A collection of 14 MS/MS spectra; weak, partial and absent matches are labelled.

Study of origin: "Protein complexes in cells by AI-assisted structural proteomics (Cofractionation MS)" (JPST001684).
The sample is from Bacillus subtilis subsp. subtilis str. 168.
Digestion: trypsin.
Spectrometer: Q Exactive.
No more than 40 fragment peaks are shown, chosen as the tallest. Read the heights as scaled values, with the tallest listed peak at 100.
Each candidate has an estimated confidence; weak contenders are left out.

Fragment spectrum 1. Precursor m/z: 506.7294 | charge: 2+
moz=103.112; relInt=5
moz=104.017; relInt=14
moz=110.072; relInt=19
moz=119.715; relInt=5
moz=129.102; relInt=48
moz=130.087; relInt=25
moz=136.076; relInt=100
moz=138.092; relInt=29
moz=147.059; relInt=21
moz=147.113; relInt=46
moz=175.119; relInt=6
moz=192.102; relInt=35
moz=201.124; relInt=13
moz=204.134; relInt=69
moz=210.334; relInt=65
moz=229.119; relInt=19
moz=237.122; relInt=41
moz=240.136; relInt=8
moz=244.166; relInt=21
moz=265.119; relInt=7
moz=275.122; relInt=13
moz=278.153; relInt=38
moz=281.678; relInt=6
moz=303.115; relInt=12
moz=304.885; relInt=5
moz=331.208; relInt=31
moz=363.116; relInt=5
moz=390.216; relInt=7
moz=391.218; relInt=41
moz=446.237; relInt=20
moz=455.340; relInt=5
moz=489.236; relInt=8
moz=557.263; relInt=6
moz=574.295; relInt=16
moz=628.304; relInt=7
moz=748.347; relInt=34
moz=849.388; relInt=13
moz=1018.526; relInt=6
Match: YTC[+71.0371]QN[+0.9840]GVR (prob. 0.90)
Fragment annotation:
imm Y: 136.076
y1: 175.119
a2: 237.122
b2: 265.119
y3: 331.208
y4: 446.237
y5-NH3: 557.263
y5: 574.295
y6: 748.347
y7: 849.388

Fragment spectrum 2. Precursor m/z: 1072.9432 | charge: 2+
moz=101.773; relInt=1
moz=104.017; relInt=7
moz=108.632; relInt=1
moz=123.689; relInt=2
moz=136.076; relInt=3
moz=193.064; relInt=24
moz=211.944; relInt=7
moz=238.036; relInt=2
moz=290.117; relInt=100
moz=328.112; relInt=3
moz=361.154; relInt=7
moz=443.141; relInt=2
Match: AVDPDDIYSQDC[+71.0371]DIYAPC[+71.0371] (prob. 0.60)
Fragment annotation:
imm Y: 136.076
y1: 193.064
y2: 290.117
int. DPD: 328.112
y3: 361.154
int. DPDD: 443.141

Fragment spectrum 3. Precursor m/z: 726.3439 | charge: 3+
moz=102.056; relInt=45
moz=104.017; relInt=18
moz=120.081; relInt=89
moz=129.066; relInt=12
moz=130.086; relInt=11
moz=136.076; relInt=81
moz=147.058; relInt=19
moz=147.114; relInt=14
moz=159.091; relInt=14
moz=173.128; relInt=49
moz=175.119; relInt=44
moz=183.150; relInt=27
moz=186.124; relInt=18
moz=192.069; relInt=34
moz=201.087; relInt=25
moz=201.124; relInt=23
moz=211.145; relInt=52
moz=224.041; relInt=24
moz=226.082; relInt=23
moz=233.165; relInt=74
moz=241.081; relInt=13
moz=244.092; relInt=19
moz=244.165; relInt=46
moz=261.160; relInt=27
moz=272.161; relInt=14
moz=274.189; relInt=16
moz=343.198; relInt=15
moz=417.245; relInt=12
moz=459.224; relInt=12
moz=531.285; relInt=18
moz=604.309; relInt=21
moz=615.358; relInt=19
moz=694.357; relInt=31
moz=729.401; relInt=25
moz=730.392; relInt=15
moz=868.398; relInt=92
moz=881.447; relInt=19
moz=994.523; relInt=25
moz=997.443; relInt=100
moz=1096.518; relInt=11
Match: FIAETYLENVEC[+71.0371]YNE[+14.0157]VR (prob. 0.40)
Fragment annotation:
imm E: 102.056
imm F: 120.081
imm Y: 136.076
y1: 175.119
int. AE: 201.087
int. EN-H2O: 226.082
a2: 233.165
int. EN: 244.092
b2: 261.160
y2: 274.189
y3: 417.245
y4: 531.285
y5: 694.357
y6: 868.398
y7: 997.443
y8: 1096.518

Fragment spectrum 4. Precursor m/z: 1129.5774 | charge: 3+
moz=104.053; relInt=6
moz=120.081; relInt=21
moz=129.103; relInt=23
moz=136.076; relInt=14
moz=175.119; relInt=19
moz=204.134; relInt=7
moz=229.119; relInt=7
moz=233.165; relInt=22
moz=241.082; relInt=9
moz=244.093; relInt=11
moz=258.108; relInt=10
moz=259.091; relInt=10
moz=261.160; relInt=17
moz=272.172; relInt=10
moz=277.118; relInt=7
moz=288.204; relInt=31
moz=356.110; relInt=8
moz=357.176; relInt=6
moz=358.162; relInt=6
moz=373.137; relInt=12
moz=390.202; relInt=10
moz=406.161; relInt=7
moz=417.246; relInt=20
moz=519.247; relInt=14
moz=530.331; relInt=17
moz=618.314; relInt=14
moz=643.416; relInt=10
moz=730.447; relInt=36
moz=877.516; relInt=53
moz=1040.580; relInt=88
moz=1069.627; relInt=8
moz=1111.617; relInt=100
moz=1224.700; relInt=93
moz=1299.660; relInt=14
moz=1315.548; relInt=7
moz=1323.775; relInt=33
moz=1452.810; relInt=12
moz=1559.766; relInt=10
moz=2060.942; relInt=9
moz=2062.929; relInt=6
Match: LFEEVKPLLDDMEEDQEVLAYFSLLELR as its M+3 isotope (prob. 0.99)
Formula: C154H239N33O50S
Explained intensity: 91%
Stretches of unproven order: L1-F2, K6-L9, D10-E13, E14-Q16
Fragment annotation:
imm M: 104.053
imm F: 120.081
imm Y: 136.076
y1: 175.119
int. EV: 229.119
a2: 233.165
int. EE-H2O: 241.082
int. DQ: 244.093
int. QE: 258.108
int. EE: 259.091
b2: 261.160
int. FE: 277.118
y2: 288.204
int. QEV: 357.176
int. EEV: 358.162
int. EDQ: 373.137
b3: 390.202
int. FEE: 406.161
y3: 417.246
b4: 519.247
y4: 530.331
b5: 618.314
y5: 643.416
y6: 730.447
y7: 877.516
y8: 1040.580
b9: 1069.627
y9: 1111.617
y10: 1224.700
y11: 1323.775
y12: 1452.810
b13: 1559.766
b17: 2060.942

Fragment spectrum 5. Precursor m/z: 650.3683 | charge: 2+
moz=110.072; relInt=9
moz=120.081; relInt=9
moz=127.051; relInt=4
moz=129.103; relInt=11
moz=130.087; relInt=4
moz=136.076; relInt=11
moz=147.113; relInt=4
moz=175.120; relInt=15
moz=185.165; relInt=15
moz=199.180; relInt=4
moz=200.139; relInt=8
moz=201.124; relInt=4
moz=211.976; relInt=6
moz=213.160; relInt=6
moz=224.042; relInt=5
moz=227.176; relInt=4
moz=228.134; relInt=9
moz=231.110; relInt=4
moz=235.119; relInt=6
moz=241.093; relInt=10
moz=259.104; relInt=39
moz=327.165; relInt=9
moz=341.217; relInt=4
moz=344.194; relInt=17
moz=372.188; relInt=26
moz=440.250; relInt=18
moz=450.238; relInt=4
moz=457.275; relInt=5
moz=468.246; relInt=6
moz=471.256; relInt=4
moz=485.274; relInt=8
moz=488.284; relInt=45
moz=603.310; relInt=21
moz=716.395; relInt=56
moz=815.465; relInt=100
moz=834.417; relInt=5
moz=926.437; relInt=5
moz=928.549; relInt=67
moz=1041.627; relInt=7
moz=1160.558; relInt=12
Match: GSNLLVLDE(+14.02)GIR (prob. 0.90)
Formula: C56H98N16O19
Mass error: +2.0 ppm
Explained intensity: 80%
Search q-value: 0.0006
Stretches of unproven order: G1-N3, E9-I11
Fragment annotation:
b2-H2O: 127.051
y1: 175.120
int. LV-CO: 185.165
int. LL-CO: 199.180
int. NL-CO: 200.139
int. LV: 213.160
int. LL: 227.176
int. NL: 228.134
a3: 231.110
b3-H2O: 241.093
b3: 259.104
int. NLL: 341.217
a4: 344.194
b4: 372.188
a5: 457.275
b5-NH3: 468.246
y4-NH3: 471.256
b5: 485.274
y4: 488.284
y5: 603.310
y6: 716.395
y7: 815.465
y8: 928.549
y9: 1041.627

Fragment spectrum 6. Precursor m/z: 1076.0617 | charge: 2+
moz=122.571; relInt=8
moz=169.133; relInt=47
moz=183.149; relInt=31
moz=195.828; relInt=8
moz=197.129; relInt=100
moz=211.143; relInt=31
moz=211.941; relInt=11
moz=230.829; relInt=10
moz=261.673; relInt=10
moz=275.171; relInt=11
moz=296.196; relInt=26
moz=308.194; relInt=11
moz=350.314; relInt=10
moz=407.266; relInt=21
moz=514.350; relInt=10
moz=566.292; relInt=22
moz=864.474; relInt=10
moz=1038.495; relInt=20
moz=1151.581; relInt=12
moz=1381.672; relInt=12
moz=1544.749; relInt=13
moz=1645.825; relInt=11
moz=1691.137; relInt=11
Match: PLPVVTYTEIC[+71.0371]NLAYQGAK (prob. 0.90)
Fragment annotation:
int. PV-CO: 169.133
a2: 183.149
int. PV: 197.129
b2: 211.143
y3: 275.171
int. PVV: 296.196
b3: 308.194
b4: 407.266
y5: 566.292
y8: 864.474
y9: 1038.495
y10: 1151.581
y12: 1381.672
y13: 1544.749

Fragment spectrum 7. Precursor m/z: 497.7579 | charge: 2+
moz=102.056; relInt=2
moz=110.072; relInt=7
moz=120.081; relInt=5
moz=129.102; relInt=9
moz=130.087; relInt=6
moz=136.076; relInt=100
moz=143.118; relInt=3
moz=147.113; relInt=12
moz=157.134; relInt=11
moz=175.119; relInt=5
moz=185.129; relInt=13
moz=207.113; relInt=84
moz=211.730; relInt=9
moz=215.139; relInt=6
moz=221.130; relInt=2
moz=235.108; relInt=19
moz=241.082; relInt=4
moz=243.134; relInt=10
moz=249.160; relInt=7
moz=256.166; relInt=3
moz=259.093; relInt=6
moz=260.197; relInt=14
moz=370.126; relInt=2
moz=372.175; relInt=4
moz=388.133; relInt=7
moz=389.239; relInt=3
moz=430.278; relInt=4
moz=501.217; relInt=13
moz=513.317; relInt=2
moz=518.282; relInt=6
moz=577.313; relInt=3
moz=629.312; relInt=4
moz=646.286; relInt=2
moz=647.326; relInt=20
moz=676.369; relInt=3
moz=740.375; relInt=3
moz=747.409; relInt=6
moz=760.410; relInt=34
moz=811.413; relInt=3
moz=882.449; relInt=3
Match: AYIEEEIK (prob. 0.99)
Formula: C45H71N9O16
Mass error: -0.6 ppm
Explained intensity: 79%
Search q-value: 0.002
Stretches of unproven order: A1-Y2
Fragment annotation:
imm E: 102.056
y1-H2O: 129.102
y1-NH3: 130.087
imm Y: 136.076
y1: 147.113
a2: 207.113
int. IE-CO: 215.139
b2: 235.108
int. EE-H2O: 241.082
int. IE: 243.134
int. EE: 259.093
y2: 260.197
int. EEE-H2O: 370.126
int. IEE: 372.175
int. EEE: 388.133
y3: 389.239
int. IEEE: 501.217
y4: 518.282
y5-H2O: 629.312
y5: 647.326
y6: 760.410

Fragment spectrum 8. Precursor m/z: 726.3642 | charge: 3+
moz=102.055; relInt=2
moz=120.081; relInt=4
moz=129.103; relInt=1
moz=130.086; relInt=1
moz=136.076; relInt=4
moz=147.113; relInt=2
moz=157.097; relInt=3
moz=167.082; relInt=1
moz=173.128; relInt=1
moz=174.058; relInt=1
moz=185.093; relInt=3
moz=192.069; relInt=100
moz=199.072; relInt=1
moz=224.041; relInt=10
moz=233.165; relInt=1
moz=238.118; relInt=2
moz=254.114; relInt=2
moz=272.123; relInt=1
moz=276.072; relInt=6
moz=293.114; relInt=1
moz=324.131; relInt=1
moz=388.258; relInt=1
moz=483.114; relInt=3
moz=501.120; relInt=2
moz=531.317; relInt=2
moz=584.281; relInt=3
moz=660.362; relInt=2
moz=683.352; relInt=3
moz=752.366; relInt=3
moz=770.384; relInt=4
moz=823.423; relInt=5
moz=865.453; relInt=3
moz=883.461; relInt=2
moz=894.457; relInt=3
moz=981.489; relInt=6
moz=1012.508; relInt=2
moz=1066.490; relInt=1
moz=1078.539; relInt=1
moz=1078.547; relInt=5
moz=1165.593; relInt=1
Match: FLGHEVSIESPSAYEE(+14.02)QLK (prob. 0.80); alternatively FLGHEVSIESPSAYE(+14.02)EQLK (prob. 0.05)
Localization is not certain.
Fragment annotation, taking the likeliest candidate:
imm E: 102.055
imm F: 120.081
y1-H2O: 129.103
y1-NH3: 130.086
imm Y: 136.076
y1: 147.113
a2: 233.165
int. SPS-H2O: 254.114
int. SPS: 272.123
int. GHE: 324.131
y3: 388.258
y4: 531.317
b5: 584.281
y5: 660.362
b6: 683.352
b7-H2O: 752.366
b7: 770.384
y6: 823.423
b8-H2O: 865.453
b8: 883.461
y7: 894.457
y8: 981.489
b9: 1012.508
y9: 1078.539
y10: 1165.593

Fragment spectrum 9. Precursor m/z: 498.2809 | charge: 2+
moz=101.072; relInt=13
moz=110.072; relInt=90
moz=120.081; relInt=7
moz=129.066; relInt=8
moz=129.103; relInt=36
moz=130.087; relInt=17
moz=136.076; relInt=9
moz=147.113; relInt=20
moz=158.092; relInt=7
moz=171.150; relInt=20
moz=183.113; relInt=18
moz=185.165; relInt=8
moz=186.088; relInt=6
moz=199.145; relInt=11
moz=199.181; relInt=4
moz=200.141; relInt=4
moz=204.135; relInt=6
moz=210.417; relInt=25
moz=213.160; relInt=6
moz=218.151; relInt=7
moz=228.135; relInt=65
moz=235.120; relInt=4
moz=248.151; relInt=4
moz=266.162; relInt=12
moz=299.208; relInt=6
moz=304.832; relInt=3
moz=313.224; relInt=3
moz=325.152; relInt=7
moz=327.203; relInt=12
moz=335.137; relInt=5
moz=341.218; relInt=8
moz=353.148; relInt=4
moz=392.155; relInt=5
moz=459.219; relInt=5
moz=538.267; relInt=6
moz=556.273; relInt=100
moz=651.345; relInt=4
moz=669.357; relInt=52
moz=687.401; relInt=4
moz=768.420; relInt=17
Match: GAVVLPN(-17.03)GTGK (prob. 0.70)
Fragment annotation:
a2: 101.072
b2: 129.066
y1-H2O: 129.103
y1-NH3: 130.087
y1: 147.113
int. VV-CO: 171.150
int. VL-CO: 185.165
int. VV: 199.145
a3: 200.141
y2: 204.135
int. VL: 213.160
b3: 228.135
a4: 299.208
b4: 327.203
int. PN(-17.03)GT: 353.148
y5: 459.219
y6-H2O: 538.267
y6: 556.273
y7-H2O: 651.345
y7: 669.357
y8: 768.420

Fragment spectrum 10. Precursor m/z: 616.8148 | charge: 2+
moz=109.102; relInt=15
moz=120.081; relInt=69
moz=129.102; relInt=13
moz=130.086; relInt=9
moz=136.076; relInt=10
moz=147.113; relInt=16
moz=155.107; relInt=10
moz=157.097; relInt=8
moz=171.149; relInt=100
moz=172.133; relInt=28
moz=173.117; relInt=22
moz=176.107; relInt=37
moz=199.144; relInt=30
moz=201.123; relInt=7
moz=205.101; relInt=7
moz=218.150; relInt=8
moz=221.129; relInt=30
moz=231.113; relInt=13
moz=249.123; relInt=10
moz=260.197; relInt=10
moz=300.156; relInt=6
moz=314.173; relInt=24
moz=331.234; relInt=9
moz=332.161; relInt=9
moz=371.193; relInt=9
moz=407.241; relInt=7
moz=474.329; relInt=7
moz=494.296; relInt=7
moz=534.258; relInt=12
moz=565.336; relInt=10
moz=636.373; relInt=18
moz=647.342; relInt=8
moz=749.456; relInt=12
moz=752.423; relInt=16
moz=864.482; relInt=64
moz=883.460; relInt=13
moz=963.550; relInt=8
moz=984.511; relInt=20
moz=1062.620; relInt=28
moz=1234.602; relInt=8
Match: FTTMYDTILK (prob. 0.99)
Formula: C57H89N11O17S
Mass error: -0.7 ppm
Explained intensity: 33%
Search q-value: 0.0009
Stretches of unproven order: F1-T2, Y5-D6, T7-I8
Fragment annotation:
imm F: 120.081
y1-H2O: 129.102
y1-NH3: 130.086
imm Y: 136.076
y1: 147.113
a2: 221.129
b2-H2O: 231.113
b2: 249.123
y2: 260.197
b3-H2O: 332.161
y4: 474.329
y6: 752.423
y7: 883.460
y8: 984.511

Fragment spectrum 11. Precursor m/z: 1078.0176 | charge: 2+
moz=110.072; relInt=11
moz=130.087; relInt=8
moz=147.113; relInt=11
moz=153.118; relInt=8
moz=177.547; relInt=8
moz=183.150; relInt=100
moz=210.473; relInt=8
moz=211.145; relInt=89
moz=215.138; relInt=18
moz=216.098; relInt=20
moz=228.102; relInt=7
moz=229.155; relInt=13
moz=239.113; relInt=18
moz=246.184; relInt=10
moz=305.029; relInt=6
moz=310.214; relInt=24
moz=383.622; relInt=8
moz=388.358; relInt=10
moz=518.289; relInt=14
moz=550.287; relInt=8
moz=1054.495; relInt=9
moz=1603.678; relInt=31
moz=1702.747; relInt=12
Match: no confident match

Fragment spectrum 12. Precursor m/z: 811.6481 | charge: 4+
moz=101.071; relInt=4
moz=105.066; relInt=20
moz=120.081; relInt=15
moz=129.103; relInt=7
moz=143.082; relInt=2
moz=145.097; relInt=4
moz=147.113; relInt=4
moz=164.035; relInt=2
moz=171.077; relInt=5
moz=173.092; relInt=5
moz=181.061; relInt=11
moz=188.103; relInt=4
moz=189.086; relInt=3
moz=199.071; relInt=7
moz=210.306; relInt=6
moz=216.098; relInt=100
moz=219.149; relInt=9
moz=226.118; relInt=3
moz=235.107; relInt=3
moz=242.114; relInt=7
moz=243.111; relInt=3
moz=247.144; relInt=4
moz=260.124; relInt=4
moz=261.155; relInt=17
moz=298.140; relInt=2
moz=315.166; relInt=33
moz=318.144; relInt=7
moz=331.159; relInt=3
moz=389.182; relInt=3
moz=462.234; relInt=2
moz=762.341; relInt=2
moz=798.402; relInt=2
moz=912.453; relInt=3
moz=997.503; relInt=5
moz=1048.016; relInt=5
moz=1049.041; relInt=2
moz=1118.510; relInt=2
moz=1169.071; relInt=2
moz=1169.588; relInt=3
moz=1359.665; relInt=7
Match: SQVFSTAADNQTAVDIHVLQGE(+14.02)RPMSADNK (prob. 0.25); alternatively SQVFSTAADNQTAVDIHVLQGER(+14.02)PMSADNK (prob. 0.15)
Localization is not certain.
Fragment annotation, taking the likeliest candidate:
imm Q: 101.071
imm F: 120.081
y1-H2O: 129.103
int. AA: 143.082
int. TA-CO: 145.097
y1: 147.113
int. ST-H2O: 171.077
int. TA: 173.092
a2: 188.103
int. ST: 189.086
b2-NH3: 199.071
b2: 216.098
int. VF-CO: 219.149
int. FS: 235.107
int. STA-H2O: 242.114
int. VF: 247.144
int. STA: 260.124
y2: 261.155
b3-NH3: 298.140
b3: 315.166
int. STAA: 331.159
b4: 462.234
y7: 762.341
y14^2: 798.402
y16^2: 912.453
y18^2: 997.503
y19^2: 1048.016
y10: 1118.510
y21^2: 1169.071
y12: 1359.665

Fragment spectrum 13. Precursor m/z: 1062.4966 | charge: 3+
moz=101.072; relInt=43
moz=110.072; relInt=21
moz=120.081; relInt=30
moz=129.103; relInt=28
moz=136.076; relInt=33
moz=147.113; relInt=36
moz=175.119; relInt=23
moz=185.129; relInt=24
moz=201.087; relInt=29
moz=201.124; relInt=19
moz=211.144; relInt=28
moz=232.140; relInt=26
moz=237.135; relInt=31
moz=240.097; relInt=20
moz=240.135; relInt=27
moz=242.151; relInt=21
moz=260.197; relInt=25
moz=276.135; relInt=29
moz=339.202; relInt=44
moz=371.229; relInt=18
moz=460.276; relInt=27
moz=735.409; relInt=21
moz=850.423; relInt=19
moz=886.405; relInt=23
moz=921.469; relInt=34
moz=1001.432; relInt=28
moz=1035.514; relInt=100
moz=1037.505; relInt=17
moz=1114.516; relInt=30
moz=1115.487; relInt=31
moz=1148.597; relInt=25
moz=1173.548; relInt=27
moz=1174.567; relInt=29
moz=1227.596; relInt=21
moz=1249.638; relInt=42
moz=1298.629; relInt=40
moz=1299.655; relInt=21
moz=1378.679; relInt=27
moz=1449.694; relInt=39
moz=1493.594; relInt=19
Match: GSLEDSPHYESYQQLAETLNADFQAEIK as its M+2 isotope (prob. 0.80); alternatively GSLEDSPHYESYQQ(+0.98)LAETLNADFQAEIK as its M+1 isotope (prob. 0.05)
The 1 Da shift has two readings: isotope or deamidation.
Fragment annotation, taking the likeliest candidate:
imm Q: 101.072
imm H: 110.072
imm F: 120.081
y1-H2O: 129.103
imm Y: 136.076
y1: 147.113
int. LA: 185.129
int. AE: 201.087
int. SL: 201.124
b3-H2O: 240.135
int. QL: 242.151
y2: 260.197
int. FQ: 276.135
y3-H2O: 371.229
y4: 460.276
y6: 735.409
y7: 850.423
y8: 921.469
y9: 1035.514
y10: 1148.597
y11: 1249.638
y12: 1378.679
y13: 1449.694
b13: 1493.594

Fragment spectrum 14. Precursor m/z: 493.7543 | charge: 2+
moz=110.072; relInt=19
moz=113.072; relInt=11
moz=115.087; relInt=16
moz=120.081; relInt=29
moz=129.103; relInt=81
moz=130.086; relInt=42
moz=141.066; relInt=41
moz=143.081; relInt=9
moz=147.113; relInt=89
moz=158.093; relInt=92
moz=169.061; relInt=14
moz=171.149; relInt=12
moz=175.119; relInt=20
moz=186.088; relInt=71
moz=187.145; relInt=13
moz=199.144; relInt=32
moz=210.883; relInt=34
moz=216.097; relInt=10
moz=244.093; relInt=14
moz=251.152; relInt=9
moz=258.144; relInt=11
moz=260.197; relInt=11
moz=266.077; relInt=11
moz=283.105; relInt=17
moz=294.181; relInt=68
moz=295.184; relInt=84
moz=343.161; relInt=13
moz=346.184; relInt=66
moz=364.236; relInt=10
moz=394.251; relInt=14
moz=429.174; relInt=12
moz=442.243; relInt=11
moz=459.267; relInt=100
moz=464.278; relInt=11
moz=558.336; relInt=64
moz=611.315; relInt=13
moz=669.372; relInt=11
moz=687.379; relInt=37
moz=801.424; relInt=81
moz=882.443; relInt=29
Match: NANEVIGNR (prob. 0.99)
Formula: C39H67N15O15
Mass error: -0.1 ppm
Explained intensity: 48%
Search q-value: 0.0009
Stretches of unproven order: N1-A2, G7-N8
Fragment annotation:
a2: 158.093
b2-NH3: 169.061
y1: 175.119
b2: 186.088
int. NE-CO: 216.097
int. NE: 244.093
b3-NH3: 283.105
int. NEV: 343.161
y3: 346.184
b4: 429.174
y4-NH3: 442.243
y4: 459.267
y5: 558.336
y6-H2O: 669.372
y6: 687.379
y7: 801.424